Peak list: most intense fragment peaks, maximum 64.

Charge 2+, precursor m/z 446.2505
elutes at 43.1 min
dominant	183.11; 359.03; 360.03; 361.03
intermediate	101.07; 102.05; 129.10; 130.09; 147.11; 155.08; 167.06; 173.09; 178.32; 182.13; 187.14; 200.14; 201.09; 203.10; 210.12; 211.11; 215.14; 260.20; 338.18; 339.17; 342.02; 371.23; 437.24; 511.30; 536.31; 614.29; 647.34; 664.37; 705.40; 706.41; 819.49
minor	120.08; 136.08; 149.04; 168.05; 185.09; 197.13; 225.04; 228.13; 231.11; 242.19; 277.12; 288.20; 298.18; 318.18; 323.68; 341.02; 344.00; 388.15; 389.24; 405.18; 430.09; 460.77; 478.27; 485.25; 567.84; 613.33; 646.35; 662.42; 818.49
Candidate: QVQFELK
Estimated probability: 99%
Modified residues: none | Molecular formula: C41H66N10O12 | Theoretical neutral mass: 890.4862 Da | Share of listed intensity explained: 42% | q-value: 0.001 | Stretches of unproven order: Q1-V2
Peak identities: a1 101.07 | immonium E 102.05 | immonium F 120.08 | y1-H2O 129.10 | y1-NH3 130.09 | y1 147.11 | a2 200.14 | b2-H2O 210.12 | b2-NH3 211.11 | b2 228.13 | y2-H2O 242.19 | y2 260.20 | y5-H2O^2 323.68 | b3-H2O 338.18 | b3-NH3 339.17 | y3-H2O 371.23 | y3 389.24 | QFE internal 405.18 | prec-H2O^2 437.24 | b4-H2O 485.25 | y4 536.31 | b5-H2O 614.29 | y5-H2O 646.35 | y5-NH3 647.34 | y5 664.37

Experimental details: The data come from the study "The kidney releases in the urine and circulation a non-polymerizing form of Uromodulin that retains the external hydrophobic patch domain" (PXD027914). Sample details: organism: Homo sapiens; method: Orbitrap Fusion Lumos, trypsin digest, EThcD. The proteins underwent trypsin digestion. The fragments were produced by HCD.